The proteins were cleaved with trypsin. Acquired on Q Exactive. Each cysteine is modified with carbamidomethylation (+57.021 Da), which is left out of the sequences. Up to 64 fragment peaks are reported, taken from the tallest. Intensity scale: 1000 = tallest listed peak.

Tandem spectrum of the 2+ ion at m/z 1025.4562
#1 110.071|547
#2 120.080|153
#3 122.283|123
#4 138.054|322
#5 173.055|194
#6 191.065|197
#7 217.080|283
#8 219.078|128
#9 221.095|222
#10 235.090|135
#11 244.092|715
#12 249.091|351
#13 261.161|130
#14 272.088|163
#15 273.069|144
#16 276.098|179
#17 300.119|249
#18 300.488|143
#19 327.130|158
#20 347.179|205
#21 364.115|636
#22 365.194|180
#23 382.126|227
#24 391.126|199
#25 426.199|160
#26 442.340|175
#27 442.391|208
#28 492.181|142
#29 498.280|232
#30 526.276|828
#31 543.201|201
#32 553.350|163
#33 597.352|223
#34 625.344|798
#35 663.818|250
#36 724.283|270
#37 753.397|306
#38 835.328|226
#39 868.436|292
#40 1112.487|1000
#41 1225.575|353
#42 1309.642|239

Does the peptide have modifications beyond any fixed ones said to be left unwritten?
Yes, namely oxidation on M16.

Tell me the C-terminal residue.
Aspartate, i.e. D.

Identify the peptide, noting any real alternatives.
- FIQHVQDEDLTVDGAM(ox)TD (confident, 99%)

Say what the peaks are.
ion	m/z
b9	1112.487
b4	526.276
b5	625.344
QD internal	244.092
y3-H2O	364.115
H immonium	110.071
b10	1225.575
M(ox)T internal	249.091
b6	753.397
b7	868.436
y2-H2O	217.080
y7	724.283
b11(2+)	663.818
a4	498.280
y3	382.126
a5	597.352
M(ox)T-CO internal	221.095
DGAM(ox) internal	391.126
DG internal	173.055
QHV internal	365.194
GAM(ox) internal	276.098
F immonium	120.080
y5-H2O	492.181
y2	235.090
b2	261.161
AM(ox) internal	219.078

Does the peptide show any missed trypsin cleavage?
Missed cleavages: none.